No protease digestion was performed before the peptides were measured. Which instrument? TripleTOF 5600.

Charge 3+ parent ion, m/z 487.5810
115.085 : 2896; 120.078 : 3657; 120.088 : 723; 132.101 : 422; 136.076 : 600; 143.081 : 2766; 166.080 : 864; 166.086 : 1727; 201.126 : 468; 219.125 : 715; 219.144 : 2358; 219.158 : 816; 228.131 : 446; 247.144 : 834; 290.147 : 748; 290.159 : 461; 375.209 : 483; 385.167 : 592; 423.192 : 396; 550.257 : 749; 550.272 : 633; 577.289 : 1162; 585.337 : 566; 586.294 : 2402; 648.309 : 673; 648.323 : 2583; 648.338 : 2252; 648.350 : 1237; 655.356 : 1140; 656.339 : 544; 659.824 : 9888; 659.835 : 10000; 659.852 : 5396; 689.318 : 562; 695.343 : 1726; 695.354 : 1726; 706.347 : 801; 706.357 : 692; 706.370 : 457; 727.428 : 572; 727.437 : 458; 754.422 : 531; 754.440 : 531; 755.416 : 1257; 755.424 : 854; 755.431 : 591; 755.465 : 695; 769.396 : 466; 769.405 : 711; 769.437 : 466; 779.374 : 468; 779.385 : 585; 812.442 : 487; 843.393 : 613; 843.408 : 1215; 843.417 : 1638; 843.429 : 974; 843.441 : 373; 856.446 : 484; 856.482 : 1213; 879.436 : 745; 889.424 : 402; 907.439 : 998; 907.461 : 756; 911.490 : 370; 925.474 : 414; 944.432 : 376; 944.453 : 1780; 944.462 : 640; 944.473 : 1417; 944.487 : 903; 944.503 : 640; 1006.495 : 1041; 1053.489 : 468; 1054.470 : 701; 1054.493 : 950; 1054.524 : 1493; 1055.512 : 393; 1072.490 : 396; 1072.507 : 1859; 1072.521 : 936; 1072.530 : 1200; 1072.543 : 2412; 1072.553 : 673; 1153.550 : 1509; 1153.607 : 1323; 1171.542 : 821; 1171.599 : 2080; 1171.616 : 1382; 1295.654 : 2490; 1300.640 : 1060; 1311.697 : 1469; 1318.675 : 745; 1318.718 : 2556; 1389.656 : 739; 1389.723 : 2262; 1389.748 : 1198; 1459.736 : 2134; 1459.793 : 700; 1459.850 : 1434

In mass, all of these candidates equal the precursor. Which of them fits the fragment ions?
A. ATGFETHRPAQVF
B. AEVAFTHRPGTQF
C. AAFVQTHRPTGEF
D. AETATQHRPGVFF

C
The b and y ions that match come to 5 for A, 5 for B, 17 for C and 5 for D.

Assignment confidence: confident, 99%
Peak labels: 115.085 a2; 120.078 F immonium; 143.081 b2; 166.086 y1; 290.147 b3; 375.209 internal-FVQ; 385.167 internal-PTGE; 550.257 y5; 577.289 y10-H2O++; 586.294 y10++; 648.323 b12++; 659.835 y11++; 689.318 y6-NH3; 695.354 y12++; 706.347 y6; 843.408 y7; 911.490 b8; 944.462 y8; 1054.493 y9-H2O; 1055.512 y9-NH3; 1072.521 y9; 1153.550 y10-H2O; 1171.599 y10; 1295.654 b12; 1300.640 y11-H2O; 1318.675 y11; 1389.723 y12